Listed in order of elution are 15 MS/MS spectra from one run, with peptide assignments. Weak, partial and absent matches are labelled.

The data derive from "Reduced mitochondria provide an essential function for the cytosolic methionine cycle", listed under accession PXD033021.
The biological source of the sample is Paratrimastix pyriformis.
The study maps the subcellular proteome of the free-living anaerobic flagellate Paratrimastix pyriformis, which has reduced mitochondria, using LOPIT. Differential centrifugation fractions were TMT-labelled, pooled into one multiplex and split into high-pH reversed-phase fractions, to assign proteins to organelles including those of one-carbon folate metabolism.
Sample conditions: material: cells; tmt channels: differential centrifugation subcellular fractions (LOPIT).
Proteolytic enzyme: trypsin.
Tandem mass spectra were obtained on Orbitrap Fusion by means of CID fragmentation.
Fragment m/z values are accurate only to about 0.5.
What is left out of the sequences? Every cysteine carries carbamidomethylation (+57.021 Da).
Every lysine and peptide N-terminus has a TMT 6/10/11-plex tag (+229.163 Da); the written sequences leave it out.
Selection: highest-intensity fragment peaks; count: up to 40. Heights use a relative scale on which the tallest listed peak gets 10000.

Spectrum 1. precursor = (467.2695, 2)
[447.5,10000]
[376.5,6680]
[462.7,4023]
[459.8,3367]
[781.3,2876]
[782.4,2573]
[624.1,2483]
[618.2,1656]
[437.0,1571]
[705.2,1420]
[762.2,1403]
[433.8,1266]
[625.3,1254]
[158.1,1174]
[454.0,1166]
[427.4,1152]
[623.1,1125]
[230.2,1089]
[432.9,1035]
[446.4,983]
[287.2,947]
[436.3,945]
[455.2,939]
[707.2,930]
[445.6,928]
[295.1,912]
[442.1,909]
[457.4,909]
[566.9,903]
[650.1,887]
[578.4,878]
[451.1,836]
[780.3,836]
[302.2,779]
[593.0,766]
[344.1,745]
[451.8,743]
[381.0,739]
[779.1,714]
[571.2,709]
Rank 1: none found

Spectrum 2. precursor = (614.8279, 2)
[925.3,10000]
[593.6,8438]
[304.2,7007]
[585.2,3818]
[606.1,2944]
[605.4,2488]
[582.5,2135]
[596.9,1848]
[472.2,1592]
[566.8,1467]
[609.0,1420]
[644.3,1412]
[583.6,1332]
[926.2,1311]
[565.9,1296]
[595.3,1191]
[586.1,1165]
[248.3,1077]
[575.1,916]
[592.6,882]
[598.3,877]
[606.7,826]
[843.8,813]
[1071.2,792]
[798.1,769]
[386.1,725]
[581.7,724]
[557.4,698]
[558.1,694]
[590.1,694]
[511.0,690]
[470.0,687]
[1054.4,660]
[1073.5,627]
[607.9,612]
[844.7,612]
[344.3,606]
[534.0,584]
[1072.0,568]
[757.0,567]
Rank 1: NQIPQDER (favoured)
Fragment assignments: 304.2 -> y2+; 344.3 -> b1+; 472.2 -> b2+; 557.4 -> a3+; 585.2 -> b3+; 586.1 -> b3+ isotope; 606.7 -> precursor-NH3++; 644.3 -> y5+; 925.3 -> b6+; 926.2 -> b6+ isotope; 1054.4 -> b7+

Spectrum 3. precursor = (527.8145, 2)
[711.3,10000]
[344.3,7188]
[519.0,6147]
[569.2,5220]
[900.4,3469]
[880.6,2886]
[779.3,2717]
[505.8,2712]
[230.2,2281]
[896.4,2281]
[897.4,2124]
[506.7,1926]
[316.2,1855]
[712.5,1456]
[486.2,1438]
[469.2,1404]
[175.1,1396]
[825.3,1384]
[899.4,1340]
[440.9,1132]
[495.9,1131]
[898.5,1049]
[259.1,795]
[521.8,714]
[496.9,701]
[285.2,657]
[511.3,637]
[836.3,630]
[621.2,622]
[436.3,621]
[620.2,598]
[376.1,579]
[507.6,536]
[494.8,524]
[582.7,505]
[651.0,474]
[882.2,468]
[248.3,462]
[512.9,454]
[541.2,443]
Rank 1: NPQPITR (uncertain)
Fragment assignments: 175.1 -> y1+; 259.1 -> y2-NH3+; 316.2 -> a1+; 344.3 -> b1+; 469.2 -> y4-NH3+; 486.2 -> y4+; 519.0 -> precursor-H2O++; 541.2 -> a3+; 569.2 -> b3+; 711.3 -> y6+; 779.3 -> b5+; 880.6 -> b6+

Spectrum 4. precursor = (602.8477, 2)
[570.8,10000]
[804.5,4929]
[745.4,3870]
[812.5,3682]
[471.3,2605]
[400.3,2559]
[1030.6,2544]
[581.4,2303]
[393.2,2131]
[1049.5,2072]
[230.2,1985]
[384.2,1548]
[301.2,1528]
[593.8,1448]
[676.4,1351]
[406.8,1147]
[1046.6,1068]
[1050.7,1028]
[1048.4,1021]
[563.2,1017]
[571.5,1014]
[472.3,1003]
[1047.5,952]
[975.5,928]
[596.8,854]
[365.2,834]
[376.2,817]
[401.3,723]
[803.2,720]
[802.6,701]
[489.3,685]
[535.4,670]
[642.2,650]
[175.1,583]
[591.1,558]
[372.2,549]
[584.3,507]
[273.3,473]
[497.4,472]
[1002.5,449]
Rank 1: YGLLQPER (favoured)
Fragment assignments: 175.1 -> y1+; 365.2 -> a1+; 384.2 -> y3-NH3+; 393.2 -> b1+; 406.8 -> y7++; 535.4 -> a3+; 563.2 -> b3+; 593.8 -> precursor-H2O++; 676.4 -> b4+; 804.5 -> b5+; 812.5 -> y7+; 1002.5 -> a7+; 1030.6 -> b7+

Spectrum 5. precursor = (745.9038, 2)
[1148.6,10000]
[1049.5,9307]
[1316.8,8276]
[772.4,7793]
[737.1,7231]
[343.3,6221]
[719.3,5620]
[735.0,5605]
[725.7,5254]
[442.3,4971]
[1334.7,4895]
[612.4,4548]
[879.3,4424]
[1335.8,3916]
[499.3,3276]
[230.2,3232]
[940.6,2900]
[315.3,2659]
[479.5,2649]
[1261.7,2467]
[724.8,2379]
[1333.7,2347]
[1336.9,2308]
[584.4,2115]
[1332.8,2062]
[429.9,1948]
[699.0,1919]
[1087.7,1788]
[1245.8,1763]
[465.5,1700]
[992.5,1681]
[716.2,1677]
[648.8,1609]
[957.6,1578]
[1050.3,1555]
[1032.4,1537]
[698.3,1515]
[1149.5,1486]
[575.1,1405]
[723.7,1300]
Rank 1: LVGLCPAFNDR (secure)
Modified residues: only the fixed ones
Backbone bonds with an ion: 8 of 10
Taxon: Paratrimastix pyriformis
Fragment assignments: 315.3 -> a1+; 343.3 -> b1+; 442.3 -> b2+; 499.3 -> b3+; 584.4 -> a4+; 612.4 -> b4+; 719.3 -> y6+; 737.1 -> precursor-H2O++; 772.4 -> b5+; 879.3 -> y7+; 940.6 -> b7+; 992.5 -> y8+; 1032.4 -> y9-NH3+; 1049.5 -> y9+; 1050.3 -> y9+ isotope; 1087.7 -> b8+; 1148.6 -> y10+; 1149.5 -> y10+ isotope; 1316.8 -> b10+

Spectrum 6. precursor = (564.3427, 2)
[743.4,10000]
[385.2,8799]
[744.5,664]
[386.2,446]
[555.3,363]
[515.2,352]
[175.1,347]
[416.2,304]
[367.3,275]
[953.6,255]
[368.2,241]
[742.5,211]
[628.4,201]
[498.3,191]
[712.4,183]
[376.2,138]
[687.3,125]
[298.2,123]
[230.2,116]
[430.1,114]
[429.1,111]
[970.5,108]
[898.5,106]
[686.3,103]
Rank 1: WVIDPLR (probable)
Modified residues: only the fixed ones
Backbone bonds with an ion: 5 of 6
Taxon: Paratrimastix pyriformis
Fragment assignments: 175.1 -> y1+; 367.3 -> y3-H2O+; 385.2 -> y3+; 386.2 -> y3+ isotope; 416.2 -> b1+; 515.2 -> b2+; 555.3 -> precursor-H2O++; 628.4 -> b3+; 743.4 -> b4+; 744.5 -> b4+ isotope; 953.6 -> b6+

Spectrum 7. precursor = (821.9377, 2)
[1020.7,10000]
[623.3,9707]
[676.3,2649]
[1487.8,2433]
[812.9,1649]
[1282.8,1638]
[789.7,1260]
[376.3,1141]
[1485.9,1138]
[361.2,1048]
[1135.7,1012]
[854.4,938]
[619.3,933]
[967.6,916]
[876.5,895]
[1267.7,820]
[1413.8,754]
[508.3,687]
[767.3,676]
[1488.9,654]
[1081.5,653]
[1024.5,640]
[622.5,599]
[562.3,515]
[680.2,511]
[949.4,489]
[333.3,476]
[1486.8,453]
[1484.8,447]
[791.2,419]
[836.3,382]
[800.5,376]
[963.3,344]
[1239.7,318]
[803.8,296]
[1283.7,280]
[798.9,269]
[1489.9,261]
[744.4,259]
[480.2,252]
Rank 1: no peptide assigned

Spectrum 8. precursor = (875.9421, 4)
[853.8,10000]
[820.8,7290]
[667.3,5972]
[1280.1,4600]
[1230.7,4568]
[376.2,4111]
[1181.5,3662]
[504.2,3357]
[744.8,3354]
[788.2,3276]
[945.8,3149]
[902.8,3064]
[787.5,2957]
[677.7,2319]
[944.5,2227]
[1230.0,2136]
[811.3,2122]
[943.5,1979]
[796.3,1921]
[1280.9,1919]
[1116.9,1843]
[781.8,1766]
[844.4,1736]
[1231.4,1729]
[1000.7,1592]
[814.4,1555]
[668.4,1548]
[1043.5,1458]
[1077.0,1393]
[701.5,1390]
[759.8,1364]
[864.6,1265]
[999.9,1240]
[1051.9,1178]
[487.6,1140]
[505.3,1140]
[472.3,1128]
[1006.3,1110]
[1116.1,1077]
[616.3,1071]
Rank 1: DAPLEEADETADEEKEEVVFEYQK (probable)
Modified residues: only the fixed ones
Backbone bonds with an ion: 9 of 23
Taxon: Paratrimastix pyriformis
Fragment assignments: 376.2 -> y1+; 472.3 -> y5++; 504.2 -> y2+; 505.3 -> y2+ isotope; 667.3 -> y3+; 668.4 -> y3+ isotope; 796.3 -> y4+; 811.3 -> y16+++; 943.5 -> y5+; 1051.9 -> b15++; 1116.1 -> b16++; 1181.5 -> b9-H2O+; 1230.0 -> b18++; 1280.1 -> b19++

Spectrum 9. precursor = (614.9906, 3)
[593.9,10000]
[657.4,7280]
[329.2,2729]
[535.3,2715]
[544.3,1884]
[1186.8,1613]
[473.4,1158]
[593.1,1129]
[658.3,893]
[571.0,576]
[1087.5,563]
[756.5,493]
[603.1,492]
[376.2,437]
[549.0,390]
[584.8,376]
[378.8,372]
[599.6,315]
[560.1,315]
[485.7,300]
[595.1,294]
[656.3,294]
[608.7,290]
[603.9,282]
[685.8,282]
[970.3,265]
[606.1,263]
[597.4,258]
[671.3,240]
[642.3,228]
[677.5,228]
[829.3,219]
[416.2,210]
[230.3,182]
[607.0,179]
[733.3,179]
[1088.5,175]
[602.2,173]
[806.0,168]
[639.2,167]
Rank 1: no reliable match

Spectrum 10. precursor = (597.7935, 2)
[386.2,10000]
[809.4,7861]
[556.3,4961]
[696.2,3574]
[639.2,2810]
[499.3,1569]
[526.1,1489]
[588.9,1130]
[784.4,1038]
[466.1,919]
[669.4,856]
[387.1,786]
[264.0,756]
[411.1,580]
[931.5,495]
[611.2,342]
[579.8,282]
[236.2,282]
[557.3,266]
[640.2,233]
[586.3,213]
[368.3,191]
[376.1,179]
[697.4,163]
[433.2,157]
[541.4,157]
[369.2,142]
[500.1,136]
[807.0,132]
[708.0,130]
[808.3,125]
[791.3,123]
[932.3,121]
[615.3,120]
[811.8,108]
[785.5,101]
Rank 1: no confident match

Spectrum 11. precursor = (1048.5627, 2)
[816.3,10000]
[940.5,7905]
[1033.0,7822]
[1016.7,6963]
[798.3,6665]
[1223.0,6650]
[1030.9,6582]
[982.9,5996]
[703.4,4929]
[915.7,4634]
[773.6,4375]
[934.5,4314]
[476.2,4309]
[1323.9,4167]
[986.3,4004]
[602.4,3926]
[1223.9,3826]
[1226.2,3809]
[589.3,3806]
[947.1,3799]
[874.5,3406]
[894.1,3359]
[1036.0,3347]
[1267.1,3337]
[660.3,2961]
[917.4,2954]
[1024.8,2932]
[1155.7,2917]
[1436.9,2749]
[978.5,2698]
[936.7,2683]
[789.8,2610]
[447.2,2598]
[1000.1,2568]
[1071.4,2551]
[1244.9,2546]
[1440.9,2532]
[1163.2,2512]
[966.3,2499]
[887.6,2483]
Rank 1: MDIALTPDFTWAEK (favoured)
Fragment assignments: 476.2 -> b2+; 589.3 -> b3+; 660.3 -> b4+; 773.6 -> b5+; 874.5 -> b6+; 1323.9 -> y9+; 1436.9 -> y10+

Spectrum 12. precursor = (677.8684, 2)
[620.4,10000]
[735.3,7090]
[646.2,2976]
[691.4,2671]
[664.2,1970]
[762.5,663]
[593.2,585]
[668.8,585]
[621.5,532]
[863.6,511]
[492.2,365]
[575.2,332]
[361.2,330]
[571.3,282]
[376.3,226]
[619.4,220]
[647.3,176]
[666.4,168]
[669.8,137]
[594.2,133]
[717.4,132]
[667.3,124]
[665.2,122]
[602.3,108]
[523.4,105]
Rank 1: unassigned

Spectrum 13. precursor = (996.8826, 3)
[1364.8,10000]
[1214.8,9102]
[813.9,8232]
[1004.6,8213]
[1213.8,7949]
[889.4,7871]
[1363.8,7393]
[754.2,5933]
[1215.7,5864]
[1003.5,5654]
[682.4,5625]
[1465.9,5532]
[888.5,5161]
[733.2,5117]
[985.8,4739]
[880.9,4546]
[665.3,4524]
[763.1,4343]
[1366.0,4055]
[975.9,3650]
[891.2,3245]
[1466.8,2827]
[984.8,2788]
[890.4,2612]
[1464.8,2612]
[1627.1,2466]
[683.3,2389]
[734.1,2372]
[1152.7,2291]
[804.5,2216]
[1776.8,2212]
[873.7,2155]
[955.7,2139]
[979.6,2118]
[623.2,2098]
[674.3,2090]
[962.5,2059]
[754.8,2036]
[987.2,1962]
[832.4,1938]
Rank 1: TGYLPEIPLPTITPNPEVFTYAGLR (probable)
Modified residues: only the fixed ones
Backbone bonds with an ion: 5 of 24
Taxon: Paratrimastix pyriformis
Fragment assignments: 682.4 -> y12++; 733.2 -> y13++; 754.2 -> b12-H2O++; 763.1 -> b12++; 804.5 -> b13-H2O++; 813.9 -> b13++; 888.5 -> y16++; 984.8 -> y18-H2O++; 1003.5 -> b7+; 1152.7 -> y10+; 1213.8 -> b9+; 1363.8 -> y12+; 1464.8 -> y13+

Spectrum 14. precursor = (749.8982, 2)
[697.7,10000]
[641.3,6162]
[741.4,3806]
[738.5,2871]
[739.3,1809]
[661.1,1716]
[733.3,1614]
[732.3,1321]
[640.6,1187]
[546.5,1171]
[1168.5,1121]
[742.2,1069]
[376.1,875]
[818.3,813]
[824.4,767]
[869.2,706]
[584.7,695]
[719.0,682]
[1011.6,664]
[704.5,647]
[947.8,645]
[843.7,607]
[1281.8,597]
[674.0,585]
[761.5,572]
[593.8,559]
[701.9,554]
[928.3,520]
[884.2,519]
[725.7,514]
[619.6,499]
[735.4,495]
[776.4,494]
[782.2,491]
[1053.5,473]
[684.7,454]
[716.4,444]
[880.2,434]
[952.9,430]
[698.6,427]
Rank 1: none found

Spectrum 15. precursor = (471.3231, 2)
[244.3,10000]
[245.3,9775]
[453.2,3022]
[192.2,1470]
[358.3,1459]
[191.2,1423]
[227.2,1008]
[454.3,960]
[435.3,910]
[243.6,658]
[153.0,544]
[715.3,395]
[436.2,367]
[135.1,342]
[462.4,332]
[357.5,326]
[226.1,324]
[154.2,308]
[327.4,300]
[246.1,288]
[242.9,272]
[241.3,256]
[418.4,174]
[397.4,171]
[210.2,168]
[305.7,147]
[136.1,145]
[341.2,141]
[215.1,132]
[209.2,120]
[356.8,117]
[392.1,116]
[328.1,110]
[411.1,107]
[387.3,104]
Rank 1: not identified